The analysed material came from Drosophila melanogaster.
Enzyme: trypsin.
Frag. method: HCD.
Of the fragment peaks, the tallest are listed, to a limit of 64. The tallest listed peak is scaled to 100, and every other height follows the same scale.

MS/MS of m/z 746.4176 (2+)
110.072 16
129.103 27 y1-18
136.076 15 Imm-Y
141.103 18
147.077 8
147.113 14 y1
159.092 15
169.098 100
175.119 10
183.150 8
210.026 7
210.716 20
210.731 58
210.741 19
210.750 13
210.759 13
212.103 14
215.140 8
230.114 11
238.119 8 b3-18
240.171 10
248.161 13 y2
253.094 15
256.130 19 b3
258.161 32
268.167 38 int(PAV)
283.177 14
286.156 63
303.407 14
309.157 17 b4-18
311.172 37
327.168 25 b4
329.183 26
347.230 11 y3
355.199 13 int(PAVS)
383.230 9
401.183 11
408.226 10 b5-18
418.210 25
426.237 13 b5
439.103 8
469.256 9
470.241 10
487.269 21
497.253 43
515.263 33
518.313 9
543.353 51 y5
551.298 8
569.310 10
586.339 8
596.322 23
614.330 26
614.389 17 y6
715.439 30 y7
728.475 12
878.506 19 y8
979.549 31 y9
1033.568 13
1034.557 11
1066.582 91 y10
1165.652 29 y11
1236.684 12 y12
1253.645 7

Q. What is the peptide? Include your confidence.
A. SAPAVSTYTAPVVTK [90%]